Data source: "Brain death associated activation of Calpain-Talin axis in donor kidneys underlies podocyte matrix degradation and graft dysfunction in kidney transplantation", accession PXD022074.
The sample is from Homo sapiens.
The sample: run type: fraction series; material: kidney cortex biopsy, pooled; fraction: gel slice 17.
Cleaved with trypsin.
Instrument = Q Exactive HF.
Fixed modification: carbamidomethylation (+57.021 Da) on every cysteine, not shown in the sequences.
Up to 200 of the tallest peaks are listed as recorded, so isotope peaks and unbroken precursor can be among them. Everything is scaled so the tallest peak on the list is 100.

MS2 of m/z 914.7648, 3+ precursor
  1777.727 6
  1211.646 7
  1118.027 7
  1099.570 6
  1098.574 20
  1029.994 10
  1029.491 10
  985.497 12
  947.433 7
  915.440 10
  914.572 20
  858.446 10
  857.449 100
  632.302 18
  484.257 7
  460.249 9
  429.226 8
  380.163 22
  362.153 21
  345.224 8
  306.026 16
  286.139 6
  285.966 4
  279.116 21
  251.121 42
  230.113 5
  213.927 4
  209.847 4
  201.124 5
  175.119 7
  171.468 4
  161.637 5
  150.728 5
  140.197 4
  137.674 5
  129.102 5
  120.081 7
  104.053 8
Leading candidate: MFTAGIDLM[Oxidation]DM[Oxidation]ASDILQPKGDDVAR - very likely, 90%
Modified residues: oxidation on M9 and oxidation on M11; Monoisotopic mass: 2741.2710 Da; Precursor error: +0.6 ppm; From protein: Delta(3,5)-Delta(2,4)-dienoyl-CoA isomerase, mitochondrial (ECH1, Q13011); Position in protein: 113-137; Protein's organism: Homo sapiens; Order not shown by the fragments: M1-F2, A4-G5, I6-L8, M9-I15, P18-K19, G20-D21, V23-A24
Explained peaks: 104.053 is imm(M) | 120.081 is imm(F) | 175.119 is y1 | 230.113 is int TAG | 251.121 is a2 | 279.116 is b2 | 286.139 is int GID | 345.224 is y3 | 362.153 is b3-H2O | 380.163 is b3 | 429.226 is y8++ | 460.249 is y4 | 484.257 is y9-H2O++ | 632.302 is y6 | 857.449 is y8 | 858.446 is y8 isotope | 915.440 is y17-CH4SO++ | 947.433 is y17++ | 985.497 is y9 | 1098.574 is y10 | 1099.570 is y10 isotope | 1118.027 is y20++